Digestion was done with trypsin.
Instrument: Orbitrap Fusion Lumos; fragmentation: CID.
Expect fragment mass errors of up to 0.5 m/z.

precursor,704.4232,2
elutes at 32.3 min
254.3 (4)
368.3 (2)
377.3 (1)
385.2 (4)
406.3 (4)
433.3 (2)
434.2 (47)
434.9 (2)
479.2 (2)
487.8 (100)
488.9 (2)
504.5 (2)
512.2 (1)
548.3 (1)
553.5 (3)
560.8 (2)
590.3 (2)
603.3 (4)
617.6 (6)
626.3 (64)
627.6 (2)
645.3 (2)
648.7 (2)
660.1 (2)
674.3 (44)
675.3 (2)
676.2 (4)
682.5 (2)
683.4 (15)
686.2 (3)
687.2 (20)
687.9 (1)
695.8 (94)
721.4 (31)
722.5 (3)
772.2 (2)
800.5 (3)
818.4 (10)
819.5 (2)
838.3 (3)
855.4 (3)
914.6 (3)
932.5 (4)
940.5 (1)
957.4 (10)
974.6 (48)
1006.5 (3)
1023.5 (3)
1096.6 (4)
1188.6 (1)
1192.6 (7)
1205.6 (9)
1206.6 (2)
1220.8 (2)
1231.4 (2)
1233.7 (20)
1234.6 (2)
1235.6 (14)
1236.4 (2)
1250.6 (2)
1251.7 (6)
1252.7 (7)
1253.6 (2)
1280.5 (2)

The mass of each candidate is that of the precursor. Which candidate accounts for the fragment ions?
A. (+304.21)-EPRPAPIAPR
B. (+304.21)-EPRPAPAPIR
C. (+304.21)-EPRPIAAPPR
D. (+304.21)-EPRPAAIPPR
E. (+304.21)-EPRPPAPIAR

(B)

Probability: 0.98
Marked peaks:
385.2  y3+
406.3  a1+
434.2  b1+
487.8  y9++
687.2  b3+
695.8  precursor-H2O++
721.4  y7+
722.5  y7+ 13C
855.4  b5+
957.4  y9-NH3+
974.6  y9+
1006.5  b7-NH3+
1023.5  b7+
1205.6  a9+
1233.7  b9+
1234.6  b9+ 13C